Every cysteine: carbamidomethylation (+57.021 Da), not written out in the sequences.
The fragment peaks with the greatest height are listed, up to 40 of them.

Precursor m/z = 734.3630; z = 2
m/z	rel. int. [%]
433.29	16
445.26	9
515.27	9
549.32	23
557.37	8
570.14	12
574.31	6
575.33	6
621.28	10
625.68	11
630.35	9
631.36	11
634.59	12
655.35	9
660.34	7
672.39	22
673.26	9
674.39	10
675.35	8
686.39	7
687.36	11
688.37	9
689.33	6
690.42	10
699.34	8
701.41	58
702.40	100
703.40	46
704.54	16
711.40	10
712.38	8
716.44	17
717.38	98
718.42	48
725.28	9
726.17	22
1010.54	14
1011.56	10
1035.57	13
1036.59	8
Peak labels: 433.29 = y(4), 515.27 = b(5), 570.14 = y(10)++, 634.59 = y(11)++, 711.40 = y(6), 725.28 = p-H2O++, 1010.54 = y(9), 1011.56 = y(9) isotope, 1035.57 = b(9), 1036.59 = b(9) isotope
Possible peptides: {"TVEKGNKYDGSNR": "highly likely"}
Calculated mass: 1466.7114 Da | Intensity explained: 15% | Backbone bonds with an ion: 6 of 12 | Protein: Low-density lipoprotein receptor-related protein 2 (LRP2, P98164) | Taxon: Homo sapiens | Measured neutral mass: 1466.711 Da | Order taken from the database: T1-V2, N6-K7, Y8-D9, G10-R13

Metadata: organism=Homo sapiens. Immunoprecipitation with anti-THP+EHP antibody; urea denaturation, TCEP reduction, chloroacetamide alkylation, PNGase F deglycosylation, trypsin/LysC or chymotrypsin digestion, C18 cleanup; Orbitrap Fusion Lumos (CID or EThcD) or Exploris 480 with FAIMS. Sample details: method: Orbitrap Fusion Lumos, trypsin digest, CID. Proteins were proteolysed with trypsin. Ion dissociation was performed by CID. Fragments were measured at unit resolution, so match them within 0.5 m/z.